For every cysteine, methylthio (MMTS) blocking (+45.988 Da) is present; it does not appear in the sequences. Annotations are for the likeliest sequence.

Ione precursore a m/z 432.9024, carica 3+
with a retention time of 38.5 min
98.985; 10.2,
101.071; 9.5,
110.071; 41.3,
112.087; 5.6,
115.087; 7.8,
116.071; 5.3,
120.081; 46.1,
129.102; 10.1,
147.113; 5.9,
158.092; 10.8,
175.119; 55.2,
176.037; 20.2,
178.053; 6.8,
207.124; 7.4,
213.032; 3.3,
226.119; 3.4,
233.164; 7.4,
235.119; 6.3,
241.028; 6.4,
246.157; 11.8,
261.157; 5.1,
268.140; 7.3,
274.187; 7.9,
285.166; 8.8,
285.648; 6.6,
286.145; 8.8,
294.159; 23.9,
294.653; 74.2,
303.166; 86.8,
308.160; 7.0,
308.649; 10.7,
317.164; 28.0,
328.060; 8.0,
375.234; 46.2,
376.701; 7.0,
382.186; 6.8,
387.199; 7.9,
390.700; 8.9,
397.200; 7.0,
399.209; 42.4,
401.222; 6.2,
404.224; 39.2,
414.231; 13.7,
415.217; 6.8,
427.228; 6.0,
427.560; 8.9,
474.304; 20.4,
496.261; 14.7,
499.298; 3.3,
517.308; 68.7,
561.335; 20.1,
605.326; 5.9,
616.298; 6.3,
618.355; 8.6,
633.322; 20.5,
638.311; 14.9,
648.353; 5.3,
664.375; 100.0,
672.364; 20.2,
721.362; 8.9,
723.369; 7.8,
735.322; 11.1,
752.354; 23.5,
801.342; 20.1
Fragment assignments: 175.119 y1 +R, 404.224 y3 +TQ, 517.308 y4 +L, 664.375 y5 +F, 401.222 y6^2 +H, 285.166 b2 +QR, 399.209 b3 +N, 496.261 b4 +P, 633.322 b5 +H, 317.164 b5^2, 390.700 b6^2 +F, 158.092 y1-17, 387.199 y3-17, 499.298 y4-18, 268.140 b2-17, 382.186 b3-17, 616.298 b5-17, 308.160 b5-18^2, 308.649 b5-17^2, 101.071 a1, 605.326 a5, 427.228 parent-17^3, 207.124 internal PH-28, 233.164 internal FL-28, 235.119 internal PH, 261.157 internal FL, 110.071 Imm-H, 112.087 Imm-R-17, 120.081 Imm-F, 427.560 parent-17^3+i
Candidate: QRNPHFLTQR (0.99)
Molecular formula: C56H89N21O15; Error: +0.5 ppm; Explained intensity: 52%; Cleavages seen: 7 of 9; Species: Saccharomyces cerevisiae; Observed mass: 1295.685 Da; Residues the ladder does not order: Q1-R2, T8-Q9

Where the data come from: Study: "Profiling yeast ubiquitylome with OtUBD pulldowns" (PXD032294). The sample originates from Saccharomyces cerevisiae. The protease here was trypsin. Mass spectrometer: Q Exactive.